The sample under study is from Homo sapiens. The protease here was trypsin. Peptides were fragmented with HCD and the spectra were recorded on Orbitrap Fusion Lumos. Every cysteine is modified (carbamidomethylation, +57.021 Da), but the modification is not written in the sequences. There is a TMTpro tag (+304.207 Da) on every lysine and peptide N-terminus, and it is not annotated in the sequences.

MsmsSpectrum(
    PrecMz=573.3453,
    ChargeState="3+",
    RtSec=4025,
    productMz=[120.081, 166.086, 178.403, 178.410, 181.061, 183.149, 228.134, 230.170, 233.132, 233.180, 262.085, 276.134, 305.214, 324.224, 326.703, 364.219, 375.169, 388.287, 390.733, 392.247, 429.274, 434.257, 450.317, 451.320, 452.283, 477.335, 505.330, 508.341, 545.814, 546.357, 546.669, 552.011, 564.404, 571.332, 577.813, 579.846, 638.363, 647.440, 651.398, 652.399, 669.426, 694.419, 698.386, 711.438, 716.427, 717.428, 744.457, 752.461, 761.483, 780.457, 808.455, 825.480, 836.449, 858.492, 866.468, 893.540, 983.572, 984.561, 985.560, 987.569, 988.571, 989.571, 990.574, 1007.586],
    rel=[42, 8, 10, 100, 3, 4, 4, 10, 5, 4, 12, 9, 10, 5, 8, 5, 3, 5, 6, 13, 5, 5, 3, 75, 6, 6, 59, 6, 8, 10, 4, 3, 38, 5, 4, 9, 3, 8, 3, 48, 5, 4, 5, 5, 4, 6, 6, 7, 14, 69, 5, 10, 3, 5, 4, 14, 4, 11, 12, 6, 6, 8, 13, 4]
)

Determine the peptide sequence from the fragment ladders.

Precursor neutral mass is 1717.014 Da (m/z 573.3453, charge state 3+).

Start at 19.018 (water plus a proton) and follow the y series from the C-terminus:
y1 451.320: +432.302 = K(+304.21)
y2 564.404: +113.084 = L/I
y3 711.438: +147.034 = M(+15.99)
y4 825.480: +114.042 = N
What remains between the final y ion and the whole peptide (MH+)? 892.54 = a stretch that the mass alone does not identify

From a start of one proton (1.007), the b ions read from the N-terminal end:
b1 392.247: +391.240 = S with the terminal +304.21
b2 505.330: +113.083 = L/I
b3 652.399: +147.069 = F
b4 780.457: +128.058 = Q
b5 893.540: +113.083 = L/I
b6 1007.586: +114.046 = N
Remainder from the last b ion to MH+ minus water: 692.42 = a stretch that the mass alone does not identify

The matched peptide is SIFQINM[Oxidation]IK, calculated mass 1717.009 Da. Telling L from I takes more than these masses.

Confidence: secure, 99%
Annotation: y1 (451.32), y2 (564.40), y3 (711.44), y4 (825.48), b1 (392.25), b2 (505.33), b3 (652.40), b4 (780.46), b5 (893.54), b6 (1007.59), y3-64 (647.44), y3-17 (694.42), y4-64 (761.48), y4-17 (808.46), b6-18 (989.57), a2 (477.34), a4 (752.46), prec-64^3 (552.01), internal IN (228.13), internal NM[Oxidation] (262.09), internal FQ (276.13), internal INM[Oxidation] (375.17), immonium F (120.08), whole tag (305.21)